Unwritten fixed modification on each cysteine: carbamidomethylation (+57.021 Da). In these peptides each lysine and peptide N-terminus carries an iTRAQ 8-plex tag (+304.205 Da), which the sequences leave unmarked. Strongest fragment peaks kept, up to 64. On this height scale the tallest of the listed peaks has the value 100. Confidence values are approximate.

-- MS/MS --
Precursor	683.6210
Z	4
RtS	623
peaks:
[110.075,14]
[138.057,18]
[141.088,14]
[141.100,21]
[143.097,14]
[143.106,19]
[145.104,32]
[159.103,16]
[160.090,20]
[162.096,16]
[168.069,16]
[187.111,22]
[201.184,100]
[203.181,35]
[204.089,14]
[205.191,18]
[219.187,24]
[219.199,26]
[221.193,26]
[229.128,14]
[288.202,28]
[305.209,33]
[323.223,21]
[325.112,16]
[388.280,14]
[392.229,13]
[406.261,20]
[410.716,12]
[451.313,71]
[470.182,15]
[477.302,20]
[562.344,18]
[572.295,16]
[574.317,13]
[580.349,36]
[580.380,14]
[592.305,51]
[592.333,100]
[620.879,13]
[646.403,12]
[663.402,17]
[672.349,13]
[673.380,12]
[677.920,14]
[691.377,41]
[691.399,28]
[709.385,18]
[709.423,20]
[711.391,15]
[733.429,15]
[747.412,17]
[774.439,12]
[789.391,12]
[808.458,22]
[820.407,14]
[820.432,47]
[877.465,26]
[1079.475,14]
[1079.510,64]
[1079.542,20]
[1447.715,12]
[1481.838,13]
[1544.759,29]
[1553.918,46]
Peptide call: TADVEGSDVAQNKVEEK, probability 99%
Mods: only the fixed ones
Formula: C95[13C]21H195N30[15N]3O41
Monoisotopic mass: 2730.4804 Da
Cleavages seen: 12 of 16
Measured neutral mass: 2730.455 Da
Order not shown by the fragments: S7-D8, A10-Q11, V14-E16
Annotation: 406.261 (b1); 451.313 (y1); 477.302 (b2); 562.344 (y2-H2O); 574.317 (b3-H2O); 592.333 (b3); 620.879 (y5²⁺); 663.402 (a4); 673.380 (b4-H2O); 677.920 (y6²⁺); 691.399 (b4); 733.429 (y7-NH3²⁺); 808.458 (y4); 820.432 (b5); 877.465 (b6); 1079.510 (b8); 1553.918 (y8)

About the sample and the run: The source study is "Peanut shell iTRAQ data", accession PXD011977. Sample from Arachis hypogaea. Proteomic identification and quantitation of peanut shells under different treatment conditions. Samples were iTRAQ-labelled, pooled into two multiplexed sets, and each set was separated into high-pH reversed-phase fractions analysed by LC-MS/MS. The sample: run type: fraction series; material: shell; extract: high-pH reversed-phase peptide fraction; itraq channels: mixed treatment conditions. Cleaved with trypsin. Instrument: TripleTOF 5600.